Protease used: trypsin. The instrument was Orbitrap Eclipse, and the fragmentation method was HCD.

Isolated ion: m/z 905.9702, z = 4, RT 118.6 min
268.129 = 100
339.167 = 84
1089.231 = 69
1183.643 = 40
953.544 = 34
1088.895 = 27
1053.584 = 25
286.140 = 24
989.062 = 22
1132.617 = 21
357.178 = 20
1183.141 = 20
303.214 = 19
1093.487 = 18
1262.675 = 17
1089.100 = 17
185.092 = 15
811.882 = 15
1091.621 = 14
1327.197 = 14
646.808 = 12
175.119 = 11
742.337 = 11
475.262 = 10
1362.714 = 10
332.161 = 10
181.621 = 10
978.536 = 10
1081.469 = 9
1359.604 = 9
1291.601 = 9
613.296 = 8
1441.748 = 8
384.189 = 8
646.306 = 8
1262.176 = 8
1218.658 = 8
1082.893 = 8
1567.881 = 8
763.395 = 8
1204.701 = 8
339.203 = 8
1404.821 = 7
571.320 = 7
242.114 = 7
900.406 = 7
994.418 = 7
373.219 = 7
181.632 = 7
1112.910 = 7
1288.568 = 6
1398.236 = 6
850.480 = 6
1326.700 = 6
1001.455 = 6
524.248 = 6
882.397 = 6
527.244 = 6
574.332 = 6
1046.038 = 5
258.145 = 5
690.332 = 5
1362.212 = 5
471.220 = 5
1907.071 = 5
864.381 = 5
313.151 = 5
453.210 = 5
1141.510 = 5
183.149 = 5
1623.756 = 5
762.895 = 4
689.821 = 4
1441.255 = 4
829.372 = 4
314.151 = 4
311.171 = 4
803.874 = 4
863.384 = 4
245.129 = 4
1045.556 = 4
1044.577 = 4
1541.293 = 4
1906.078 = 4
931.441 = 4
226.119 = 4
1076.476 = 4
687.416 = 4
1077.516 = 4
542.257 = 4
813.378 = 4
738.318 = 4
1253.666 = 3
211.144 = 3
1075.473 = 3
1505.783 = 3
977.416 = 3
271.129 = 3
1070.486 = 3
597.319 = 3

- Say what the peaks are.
  175.12 y1 | 303.21 y2 | 475.26 y4 | 574.33 y5 | 687.42 y6 | 850.48 y7 | 978.54 y8 | 1091.62 y9 | 1204.70 y10 | 1404.82 y12 | 1567.88 y13 | 1906.08 y16 | 953.54 y16++ | 989.06 y17++ | 1053.58 y18++ | 1089.10 y19++ | 1132.62 y20++ | 1183.14 y21++ | 1218.66 y22++ | 1262.18 y23++ | 1326.70 y24++ | 1362.21 y25++ | 1441.26 y27++ | 1088.90 y32+++ | 185.09 b2 | 286.14 b3 | 357.18 b4 | 1044.58 y18-H2O++ | 1253.67 y23-NH3++ | 268.13 b3-H2O | 339.17 b4-H2O | 258.15 a3 | 183.15 internal PL-CO | 211.14 internal PL | 313.15 internal PSAG | 339.20 internal PLQ | 384.19 internal PSAGA | 471.22 internal PSAGAS | 1089.23 y32+++ M+1 | 1183.64 y21++ M+1 | 1262.68 y23++ M+1 | 1327.20 y24++ M+1 | 1362.71 y25++ M+1 | 1441.75 y27++ M+1 | 1907.07 y16 M+1

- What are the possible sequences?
  [+42.0106]-AATAPSAGASAAESATSAEAPLQYSLLLQYLVGDKR
Estimated probability: 0.99

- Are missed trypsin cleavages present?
  n = 1; after K35.

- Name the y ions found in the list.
  y1, y2, y4, y5, y6, y7, y8, y9, y10, y12, y13, y16, y17, y18, y19, y20, y21, y22, y23, y24, y25, y27 and y32.